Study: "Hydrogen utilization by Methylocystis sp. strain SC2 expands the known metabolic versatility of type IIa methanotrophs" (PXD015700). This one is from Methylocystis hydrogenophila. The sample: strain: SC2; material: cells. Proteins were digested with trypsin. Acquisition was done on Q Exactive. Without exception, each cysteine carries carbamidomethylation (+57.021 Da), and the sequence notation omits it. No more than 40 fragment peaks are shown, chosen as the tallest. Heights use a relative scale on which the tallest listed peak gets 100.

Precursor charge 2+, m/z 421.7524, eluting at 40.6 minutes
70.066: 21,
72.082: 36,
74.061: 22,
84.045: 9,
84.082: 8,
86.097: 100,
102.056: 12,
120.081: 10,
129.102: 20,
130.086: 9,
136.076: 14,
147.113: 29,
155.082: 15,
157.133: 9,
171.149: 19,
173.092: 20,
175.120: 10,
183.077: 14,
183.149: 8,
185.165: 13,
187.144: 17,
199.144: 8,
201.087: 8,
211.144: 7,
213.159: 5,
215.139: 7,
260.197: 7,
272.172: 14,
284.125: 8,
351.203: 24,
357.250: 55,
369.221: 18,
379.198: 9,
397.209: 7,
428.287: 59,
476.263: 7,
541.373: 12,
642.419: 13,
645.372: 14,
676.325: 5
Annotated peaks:
* 147.113 = y1 +K
* 260.197 = y2 +L
* 357.250 = y3 +P
* 428.287 = y4 +A
* 541.373 = y5 +L
* 642.419 = y6 +T
* 201.087 = b2 +EA
* 129.102 = y1-H2O
* 130.086 = y1-NH3
* 183.077 = b2-H2O
* 284.125 = b3-H2O
* 397.209 = b4-H2O
* 102.056 = a1
* 173.092 = a2
* 183.149 = PL-CO internal
* 187.144 = TL-CO internal
* 211.144 = PL internal
* 215.139 = TL internal
* 70.066 = imm. P
* 74.061 = imm. T
* 84.045 = imm. E-H2O
* 84.082 = imm. K-NH3
* 86.097 = imm. L/I
Candidate peptides:
* EATLAPLK: very strong
Formula: C38H67N9O12
Calculated monoisotopic mass: 841.4909 Da
Mass error: -0.8 ppm
Explained intensity: 67%
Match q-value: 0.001
Measured neutral mass: 841.490 Da
Order taken from the database: E1-A2